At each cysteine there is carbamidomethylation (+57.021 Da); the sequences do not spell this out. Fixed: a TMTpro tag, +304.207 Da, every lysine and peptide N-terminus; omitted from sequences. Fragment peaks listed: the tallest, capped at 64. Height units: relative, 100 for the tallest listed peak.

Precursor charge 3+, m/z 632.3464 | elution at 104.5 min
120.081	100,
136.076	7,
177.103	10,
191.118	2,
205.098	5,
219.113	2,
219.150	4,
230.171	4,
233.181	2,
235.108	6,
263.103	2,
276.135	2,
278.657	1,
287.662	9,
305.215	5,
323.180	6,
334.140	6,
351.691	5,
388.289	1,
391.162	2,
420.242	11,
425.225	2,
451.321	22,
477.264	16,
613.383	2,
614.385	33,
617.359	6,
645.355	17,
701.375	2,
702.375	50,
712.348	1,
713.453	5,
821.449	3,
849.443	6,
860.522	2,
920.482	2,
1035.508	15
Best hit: DGPAGFADFVYK
Certainty: 0.99
Molecular formula: C77[13C]14H133N15[15N]4O24
Precursor mass error: +2.7 ppm
Share of listed intensity explained: 90%
Bonds covered: 10 of 11
Source protein: Exportin-T (Xpot, A0A8I5ZT11)
Location: 860-871
Measured neutral mass: 1894.017 Da
Residues whose order the peaks leave open: P3-A4
Assignments: 120.081 [imm F], 136.076 [imm Y], 177.103 [internal GF-CO], 191.118 [internal FA-CO], 205.098 [internal GF], 219.113 [internal FA], 235.108 [internal DF-CO], 263.103 [internal DF], 276.135 [internal AGF], 305.215 [tag ion], 334.140 [internal FAD], 391.162 [internal GFAD], 420.242 [b(1)], 451.321 [y(1)], 477.264 [b(2)], 614.385 [y(2)], 617.359 [a(4)], 645.355 [b(4)], 701.375 [y(10)-NH3++], 702.375 [b(5)], 713.453 [y(3)], 821.449 [a(6)], 849.443 [b(6)], 860.522 [y(4)], 920.482 [b(7)], 1035.508 [b(8)]

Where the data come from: The material is from Rattus norvegicus. Sample conditions: material: whole brain. The protein sample was treated with trypsin for digestion. Instrument = Orbitrap Fusion; fragmentation = HCD.